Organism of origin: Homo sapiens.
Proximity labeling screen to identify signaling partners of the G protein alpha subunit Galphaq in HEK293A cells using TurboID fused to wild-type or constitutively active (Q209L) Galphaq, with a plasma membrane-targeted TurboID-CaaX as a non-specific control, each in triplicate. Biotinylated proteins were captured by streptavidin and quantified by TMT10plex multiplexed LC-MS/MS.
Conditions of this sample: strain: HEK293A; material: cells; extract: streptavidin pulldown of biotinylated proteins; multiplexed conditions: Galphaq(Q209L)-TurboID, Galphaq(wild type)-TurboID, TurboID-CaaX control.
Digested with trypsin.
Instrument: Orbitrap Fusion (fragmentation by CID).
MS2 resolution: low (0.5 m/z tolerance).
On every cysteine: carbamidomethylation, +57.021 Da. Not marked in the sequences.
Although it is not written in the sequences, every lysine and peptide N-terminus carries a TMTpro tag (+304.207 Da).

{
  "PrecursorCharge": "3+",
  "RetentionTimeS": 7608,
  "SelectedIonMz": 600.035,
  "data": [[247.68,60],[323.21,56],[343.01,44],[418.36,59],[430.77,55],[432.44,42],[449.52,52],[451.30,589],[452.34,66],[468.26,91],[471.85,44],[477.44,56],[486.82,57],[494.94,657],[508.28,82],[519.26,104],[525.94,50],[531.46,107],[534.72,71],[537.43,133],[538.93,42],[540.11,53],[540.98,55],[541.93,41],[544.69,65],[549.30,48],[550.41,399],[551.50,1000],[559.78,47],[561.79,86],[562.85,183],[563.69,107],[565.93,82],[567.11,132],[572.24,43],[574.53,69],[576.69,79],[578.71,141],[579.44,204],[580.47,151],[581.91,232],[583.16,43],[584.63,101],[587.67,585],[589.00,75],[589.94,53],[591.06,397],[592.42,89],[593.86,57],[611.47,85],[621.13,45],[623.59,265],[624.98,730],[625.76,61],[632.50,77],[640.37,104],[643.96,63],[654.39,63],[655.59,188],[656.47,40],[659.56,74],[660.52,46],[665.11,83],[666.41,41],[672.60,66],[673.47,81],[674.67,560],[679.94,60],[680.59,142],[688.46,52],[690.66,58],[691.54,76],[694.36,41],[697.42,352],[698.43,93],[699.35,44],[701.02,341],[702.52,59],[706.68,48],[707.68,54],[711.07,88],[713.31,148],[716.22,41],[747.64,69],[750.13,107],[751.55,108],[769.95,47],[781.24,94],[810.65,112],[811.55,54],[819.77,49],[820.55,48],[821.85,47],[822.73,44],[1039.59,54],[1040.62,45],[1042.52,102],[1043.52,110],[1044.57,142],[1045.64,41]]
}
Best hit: SHAIFQIFVK
P(correct): 98%
Modifications: only the fixed ones | Chemical formula: C74[13C]14H138N16[15N]4O19 | Calculated monoisotopic mass: 1797.0798 Da | From protein: Kinesin-like protein KIF18B (KIF18B, Q86Y91)
Labelled peaks: 451.30 -> y1; 550.41 -> y2; 697.42 -> y3; 810.65 -> y4; 713.31 -> b4; 430.77 -> b5 2+; 494.94 -> b6 2+; 551.50 -> b7 2+; 624.98 -> b8 2+; 674.67 -> b9 2+; 452.34 -> y1 13C; 698.43 -> y3 13C; 811.55 -> y4 13C